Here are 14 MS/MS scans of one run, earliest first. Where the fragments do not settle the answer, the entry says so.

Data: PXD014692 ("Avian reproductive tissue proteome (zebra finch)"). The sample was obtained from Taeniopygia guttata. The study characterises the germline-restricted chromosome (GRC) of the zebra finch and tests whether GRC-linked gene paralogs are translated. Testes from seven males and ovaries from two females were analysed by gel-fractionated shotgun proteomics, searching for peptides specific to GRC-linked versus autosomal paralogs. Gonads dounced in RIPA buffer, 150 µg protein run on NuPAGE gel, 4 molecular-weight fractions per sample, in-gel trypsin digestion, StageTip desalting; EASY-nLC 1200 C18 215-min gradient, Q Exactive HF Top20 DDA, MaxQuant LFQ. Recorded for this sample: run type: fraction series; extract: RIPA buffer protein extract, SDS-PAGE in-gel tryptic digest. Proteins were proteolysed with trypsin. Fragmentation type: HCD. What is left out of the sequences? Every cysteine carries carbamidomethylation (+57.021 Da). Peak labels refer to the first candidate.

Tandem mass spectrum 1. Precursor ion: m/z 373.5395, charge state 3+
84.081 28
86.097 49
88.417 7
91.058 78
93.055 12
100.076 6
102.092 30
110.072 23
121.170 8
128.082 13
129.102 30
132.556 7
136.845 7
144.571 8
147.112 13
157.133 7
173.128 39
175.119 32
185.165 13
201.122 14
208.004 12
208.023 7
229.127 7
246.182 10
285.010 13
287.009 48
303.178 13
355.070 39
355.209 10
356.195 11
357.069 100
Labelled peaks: no ion series assigned
Peptide call: no confident match

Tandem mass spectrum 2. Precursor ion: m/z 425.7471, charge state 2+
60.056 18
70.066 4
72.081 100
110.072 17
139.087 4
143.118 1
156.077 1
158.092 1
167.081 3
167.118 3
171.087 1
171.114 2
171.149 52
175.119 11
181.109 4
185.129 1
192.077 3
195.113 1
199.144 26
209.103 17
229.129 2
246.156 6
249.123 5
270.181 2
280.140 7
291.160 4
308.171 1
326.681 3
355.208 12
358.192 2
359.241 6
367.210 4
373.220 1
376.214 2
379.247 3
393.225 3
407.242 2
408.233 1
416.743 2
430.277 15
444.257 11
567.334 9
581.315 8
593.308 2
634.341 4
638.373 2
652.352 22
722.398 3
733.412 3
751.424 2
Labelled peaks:
y1 175.119
y2 246.156
y5 652.352
y5^2 326.681
y6 751.424
y6^2 376.214
b2 199.144
y1-NH3 158.092
y2-NH3 229.129
y5-H2O 634.341
y6-H2O 733.412
y6-H2O^2 367.210
a2 171.149
precursor-H2O^2 416.743
imm(V) 72.081
Peptide call: VVRSYAR
Reliability: 0.40

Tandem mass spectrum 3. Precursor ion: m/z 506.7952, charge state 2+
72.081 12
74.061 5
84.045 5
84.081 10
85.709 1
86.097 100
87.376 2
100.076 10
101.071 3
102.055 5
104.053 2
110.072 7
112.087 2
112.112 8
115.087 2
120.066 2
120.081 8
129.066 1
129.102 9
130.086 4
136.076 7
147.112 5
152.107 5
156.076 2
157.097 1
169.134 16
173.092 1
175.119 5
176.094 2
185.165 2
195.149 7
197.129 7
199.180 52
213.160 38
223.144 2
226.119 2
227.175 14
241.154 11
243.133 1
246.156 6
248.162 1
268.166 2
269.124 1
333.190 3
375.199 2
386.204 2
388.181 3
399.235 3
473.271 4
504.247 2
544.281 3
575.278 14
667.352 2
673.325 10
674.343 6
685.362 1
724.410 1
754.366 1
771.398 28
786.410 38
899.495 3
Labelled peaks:
y1 120.066
y4 388.181
y5 544.281
y6 673.325
y7 786.410
y8 899.495
b2 227.175
y1-H2O 102.055
a2 199.180
IE internal 243.133
PGN internal 269.124
IER internal 399.235
imm(T) 74.061
imm(E-H2O) 84.045
imm(L/I) 86.097
imm(R-NH3) 112.087
Peptide call: LIIERPGNT
Reliability: 0.85
Molecular formula: C44H77N13O14; Calculated monoisotopic mass: 1011.5713 Da; Error: +4.5 ppm; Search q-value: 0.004

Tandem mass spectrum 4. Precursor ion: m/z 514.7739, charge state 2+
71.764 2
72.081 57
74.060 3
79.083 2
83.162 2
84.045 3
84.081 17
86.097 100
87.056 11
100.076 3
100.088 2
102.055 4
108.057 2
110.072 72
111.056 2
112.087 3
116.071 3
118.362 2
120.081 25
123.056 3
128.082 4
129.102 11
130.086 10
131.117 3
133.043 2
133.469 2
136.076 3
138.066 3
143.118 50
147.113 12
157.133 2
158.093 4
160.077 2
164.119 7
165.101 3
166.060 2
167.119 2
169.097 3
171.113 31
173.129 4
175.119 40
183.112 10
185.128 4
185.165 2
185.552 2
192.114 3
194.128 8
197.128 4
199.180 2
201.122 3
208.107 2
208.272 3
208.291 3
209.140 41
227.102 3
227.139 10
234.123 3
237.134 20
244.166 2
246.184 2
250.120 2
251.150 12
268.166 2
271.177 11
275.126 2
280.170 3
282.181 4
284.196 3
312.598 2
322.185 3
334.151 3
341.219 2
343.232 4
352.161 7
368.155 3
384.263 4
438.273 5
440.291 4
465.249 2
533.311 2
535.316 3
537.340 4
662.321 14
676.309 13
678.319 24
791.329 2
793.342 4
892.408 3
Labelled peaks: no ion series assigned
Peptide call: unknown

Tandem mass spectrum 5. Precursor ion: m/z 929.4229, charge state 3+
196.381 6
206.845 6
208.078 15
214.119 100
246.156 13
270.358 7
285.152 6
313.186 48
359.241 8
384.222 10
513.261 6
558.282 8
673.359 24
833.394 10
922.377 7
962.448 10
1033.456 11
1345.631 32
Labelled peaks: no ion series assigned
Peptide call: no peptide assigned

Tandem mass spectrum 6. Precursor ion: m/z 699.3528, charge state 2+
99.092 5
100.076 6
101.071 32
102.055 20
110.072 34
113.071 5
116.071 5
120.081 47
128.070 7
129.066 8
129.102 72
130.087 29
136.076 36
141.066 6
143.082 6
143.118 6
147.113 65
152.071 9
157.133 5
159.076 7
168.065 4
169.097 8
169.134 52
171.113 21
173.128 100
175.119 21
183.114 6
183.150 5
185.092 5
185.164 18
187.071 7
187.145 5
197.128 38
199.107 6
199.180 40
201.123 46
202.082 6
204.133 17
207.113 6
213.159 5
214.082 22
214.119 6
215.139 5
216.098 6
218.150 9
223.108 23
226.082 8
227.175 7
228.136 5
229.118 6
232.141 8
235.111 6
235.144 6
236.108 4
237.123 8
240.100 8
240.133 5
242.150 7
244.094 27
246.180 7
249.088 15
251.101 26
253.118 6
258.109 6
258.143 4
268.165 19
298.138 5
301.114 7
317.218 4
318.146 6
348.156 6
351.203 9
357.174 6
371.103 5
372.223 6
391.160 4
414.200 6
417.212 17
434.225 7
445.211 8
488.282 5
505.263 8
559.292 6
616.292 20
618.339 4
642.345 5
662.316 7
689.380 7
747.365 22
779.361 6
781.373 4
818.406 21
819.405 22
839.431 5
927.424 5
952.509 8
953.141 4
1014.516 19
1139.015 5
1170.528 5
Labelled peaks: no ion series assigned
Peptide call: no peptide assigned

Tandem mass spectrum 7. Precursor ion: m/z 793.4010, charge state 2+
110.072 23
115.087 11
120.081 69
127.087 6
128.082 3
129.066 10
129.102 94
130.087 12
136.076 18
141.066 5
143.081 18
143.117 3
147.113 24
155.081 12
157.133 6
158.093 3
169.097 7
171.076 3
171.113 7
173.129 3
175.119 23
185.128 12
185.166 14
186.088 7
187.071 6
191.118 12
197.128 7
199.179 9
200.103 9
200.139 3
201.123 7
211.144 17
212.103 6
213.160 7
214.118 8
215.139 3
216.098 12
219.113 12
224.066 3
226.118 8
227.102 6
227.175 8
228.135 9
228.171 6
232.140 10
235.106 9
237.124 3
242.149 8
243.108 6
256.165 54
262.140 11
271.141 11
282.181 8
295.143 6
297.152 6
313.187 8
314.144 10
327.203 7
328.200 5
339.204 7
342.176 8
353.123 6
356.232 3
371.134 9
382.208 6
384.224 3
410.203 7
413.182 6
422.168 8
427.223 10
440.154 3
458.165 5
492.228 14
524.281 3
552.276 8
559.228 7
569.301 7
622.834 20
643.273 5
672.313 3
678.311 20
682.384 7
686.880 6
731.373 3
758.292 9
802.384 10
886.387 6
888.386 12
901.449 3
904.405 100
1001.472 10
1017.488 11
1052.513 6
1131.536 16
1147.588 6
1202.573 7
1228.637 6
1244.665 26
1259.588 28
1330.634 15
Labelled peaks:
y1 147.113
y2 262.140
y4 492.228
y5 678.311
y7 904.405
y8 1017.488
y9 1131.536
y10 1202.573
y11 1259.588
y12 1330.634
b2 143.081
b3 256.165
b4 327.203
b5 384.224
b7 569.301
b8 682.384
y1-H2O 129.102
y1-NH3 130.087
y7-H2O 886.387
b7-NH3 552.276
a2 115.087
a3 228.171
a5 356.232
AGA internal 200.103
LAG internal 242.149
GAN internal 243.108
ALAG internal 313.187
AGAN internal 314.144
PEW internal 413.182
PEWTE internal 643.273
Peptide call: AALAGANIPEWTEDK
Reliability: 0.99
Molecular formula: C70H108N18O24; Calculated monoisotopic mass: 1584.7784 Da; Error: +5.7 ppm; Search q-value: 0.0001

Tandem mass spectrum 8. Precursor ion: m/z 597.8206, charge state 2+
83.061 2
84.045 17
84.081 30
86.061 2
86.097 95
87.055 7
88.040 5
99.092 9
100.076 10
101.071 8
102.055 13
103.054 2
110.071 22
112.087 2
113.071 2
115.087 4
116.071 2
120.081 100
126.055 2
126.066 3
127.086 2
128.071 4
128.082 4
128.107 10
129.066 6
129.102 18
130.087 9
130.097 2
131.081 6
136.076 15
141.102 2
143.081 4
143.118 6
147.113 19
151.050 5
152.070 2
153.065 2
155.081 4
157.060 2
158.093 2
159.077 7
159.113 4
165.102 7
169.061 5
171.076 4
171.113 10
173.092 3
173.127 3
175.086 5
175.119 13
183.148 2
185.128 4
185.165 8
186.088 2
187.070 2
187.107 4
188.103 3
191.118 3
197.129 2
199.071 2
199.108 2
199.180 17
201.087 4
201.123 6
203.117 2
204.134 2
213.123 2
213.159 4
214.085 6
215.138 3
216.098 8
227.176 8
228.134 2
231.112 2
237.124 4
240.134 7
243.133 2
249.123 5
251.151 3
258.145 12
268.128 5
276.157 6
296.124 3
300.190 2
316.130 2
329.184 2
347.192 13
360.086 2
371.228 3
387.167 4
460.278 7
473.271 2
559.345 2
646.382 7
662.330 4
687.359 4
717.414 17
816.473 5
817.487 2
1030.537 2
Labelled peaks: no ion series assigned
Peptide call: none found

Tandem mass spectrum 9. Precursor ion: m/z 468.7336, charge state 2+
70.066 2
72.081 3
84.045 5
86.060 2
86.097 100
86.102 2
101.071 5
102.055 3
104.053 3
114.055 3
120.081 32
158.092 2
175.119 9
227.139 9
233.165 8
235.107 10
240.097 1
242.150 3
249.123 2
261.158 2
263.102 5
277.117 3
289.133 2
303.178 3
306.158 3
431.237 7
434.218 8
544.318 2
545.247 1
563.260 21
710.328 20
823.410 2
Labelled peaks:
y1 175.119
y2 306.158
y3 434.218
y4 563.260
y5 710.328
y6 823.410
b1 114.055
b2 227.139
y1-NH3 158.092
y2-NH3 289.133
y4-H2O 545.247
a1 86.060
LF-CO internal 233.165
FE-CO internal 249.123
LF internal 261.158
FE internal 277.117
imm(E-H2O) 84.045
imm(L/I) 86.097
imm(Q) 101.071
imm(E) 102.055
imm(M) 104.053
imm(F) 120.081
Peptide call: (+42.01)-ALFEQMR
Reliability: 0.99
Molecular formula: C41H65N11O12S; Calculated monoisotopic mass: 935.4535 Da; Error: -0.9 ppm; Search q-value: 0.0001

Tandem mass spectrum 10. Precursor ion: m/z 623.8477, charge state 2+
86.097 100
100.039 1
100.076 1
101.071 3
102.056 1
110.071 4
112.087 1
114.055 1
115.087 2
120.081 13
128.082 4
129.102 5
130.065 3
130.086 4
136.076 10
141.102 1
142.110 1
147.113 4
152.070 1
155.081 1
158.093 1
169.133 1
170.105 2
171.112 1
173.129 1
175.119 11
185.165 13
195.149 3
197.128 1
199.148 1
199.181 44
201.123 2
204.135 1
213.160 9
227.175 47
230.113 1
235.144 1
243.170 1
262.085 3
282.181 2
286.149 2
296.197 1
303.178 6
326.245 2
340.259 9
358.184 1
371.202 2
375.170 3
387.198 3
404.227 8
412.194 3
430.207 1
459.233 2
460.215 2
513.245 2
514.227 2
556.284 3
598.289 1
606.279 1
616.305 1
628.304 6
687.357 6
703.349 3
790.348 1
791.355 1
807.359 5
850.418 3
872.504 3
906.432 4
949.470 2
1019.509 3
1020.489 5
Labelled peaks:
y1 175.119
y2 303.178
y3 404.227
y5 687.357
y6 850.418
b2 227.175
b3 326.245
y1-NH3 158.093
y2-NH3 286.149
y3-NH3 387.198
a2 199.181
VA internal 171.112
LV-CO internal 185.165
LV internal 213.160
TQ internal 230.113
PWTQ internal 513.245
imm(L/I) 86.097
imm(Q) 101.071
imm(R-NH3) 112.087
imm(Y) 136.076
Peptide call: LLVAYPWTQR
Reliability: 0.65

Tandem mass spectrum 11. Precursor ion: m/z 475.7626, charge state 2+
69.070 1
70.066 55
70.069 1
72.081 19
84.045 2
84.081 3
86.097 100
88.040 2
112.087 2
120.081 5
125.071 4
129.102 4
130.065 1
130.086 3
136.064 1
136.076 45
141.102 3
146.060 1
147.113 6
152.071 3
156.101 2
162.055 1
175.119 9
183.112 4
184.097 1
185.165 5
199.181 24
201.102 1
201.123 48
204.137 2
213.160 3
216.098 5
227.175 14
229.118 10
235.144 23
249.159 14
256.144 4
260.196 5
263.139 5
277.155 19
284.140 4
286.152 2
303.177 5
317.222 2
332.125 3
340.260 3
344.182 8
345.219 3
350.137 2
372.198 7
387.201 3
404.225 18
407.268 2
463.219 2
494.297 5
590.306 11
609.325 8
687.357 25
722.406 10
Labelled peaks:
y1 147.113
y2 260.196
y3 407.268
y4 494.297
y5 609.325
y6 722.406
b2 229.118
y1-H2O 129.102
y1-NH3 130.086
a1 88.040
a2 201.123
DSF-H2O internal 332.125
DSF internal 350.137
IDSF internal 463.219
imm(K-NH3) 84.081
imm(L/I) 86.097
imm(F) 120.081
Peptide call: DLIDSFLK
Reliability: 0.85
Next best: LDLSFDIK, probability 0.05
Molecular formula: C44H71N9O14; Calculated monoisotopic mass: 949.5120 Da; Error: -1.5 ppm; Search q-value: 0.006

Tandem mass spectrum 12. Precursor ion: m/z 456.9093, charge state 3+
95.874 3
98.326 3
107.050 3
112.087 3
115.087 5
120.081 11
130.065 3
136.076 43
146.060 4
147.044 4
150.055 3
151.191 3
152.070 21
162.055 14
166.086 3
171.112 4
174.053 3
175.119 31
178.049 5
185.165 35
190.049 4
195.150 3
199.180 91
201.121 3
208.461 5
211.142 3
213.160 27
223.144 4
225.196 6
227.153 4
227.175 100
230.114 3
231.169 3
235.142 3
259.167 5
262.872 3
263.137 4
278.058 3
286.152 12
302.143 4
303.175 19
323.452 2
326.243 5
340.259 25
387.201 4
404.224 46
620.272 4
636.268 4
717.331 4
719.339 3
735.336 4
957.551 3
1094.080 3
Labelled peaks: no ion series assigned
Peptide call: no confident match

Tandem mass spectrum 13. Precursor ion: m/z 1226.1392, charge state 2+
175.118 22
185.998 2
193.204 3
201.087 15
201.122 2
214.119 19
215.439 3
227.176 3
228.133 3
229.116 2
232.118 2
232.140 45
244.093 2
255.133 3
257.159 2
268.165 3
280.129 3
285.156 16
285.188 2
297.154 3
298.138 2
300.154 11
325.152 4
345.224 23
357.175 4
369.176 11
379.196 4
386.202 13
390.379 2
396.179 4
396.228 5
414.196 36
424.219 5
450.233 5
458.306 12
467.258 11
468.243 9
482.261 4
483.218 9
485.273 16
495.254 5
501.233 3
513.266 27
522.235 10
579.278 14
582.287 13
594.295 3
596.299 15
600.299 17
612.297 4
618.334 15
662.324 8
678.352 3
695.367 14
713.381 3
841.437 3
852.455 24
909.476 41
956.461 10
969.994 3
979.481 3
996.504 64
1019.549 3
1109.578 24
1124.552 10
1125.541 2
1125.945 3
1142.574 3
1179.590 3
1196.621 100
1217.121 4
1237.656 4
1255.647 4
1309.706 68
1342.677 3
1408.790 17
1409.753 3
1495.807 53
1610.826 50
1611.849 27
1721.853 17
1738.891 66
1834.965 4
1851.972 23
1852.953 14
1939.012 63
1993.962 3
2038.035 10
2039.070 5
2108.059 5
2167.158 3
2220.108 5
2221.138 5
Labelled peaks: no ion series assigned
Peptide call: unassigned

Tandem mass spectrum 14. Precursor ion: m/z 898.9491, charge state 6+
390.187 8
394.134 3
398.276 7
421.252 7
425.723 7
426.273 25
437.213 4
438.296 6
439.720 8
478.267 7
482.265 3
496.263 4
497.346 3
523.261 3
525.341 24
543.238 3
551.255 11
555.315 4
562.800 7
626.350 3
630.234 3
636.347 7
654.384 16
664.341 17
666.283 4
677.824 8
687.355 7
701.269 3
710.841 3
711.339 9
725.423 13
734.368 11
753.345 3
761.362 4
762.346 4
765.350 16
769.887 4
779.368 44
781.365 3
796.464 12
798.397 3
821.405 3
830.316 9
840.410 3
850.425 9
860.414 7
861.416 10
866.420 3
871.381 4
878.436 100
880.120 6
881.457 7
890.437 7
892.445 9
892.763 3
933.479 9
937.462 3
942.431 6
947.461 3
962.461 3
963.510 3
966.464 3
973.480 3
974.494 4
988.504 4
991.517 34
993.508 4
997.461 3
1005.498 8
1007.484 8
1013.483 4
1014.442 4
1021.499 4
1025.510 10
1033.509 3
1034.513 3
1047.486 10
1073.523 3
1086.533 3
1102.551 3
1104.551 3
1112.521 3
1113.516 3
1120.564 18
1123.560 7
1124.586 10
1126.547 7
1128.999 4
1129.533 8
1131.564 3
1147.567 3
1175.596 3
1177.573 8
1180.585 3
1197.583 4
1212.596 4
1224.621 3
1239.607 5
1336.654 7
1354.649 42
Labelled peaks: no ion series assigned
Peptide call: no confident match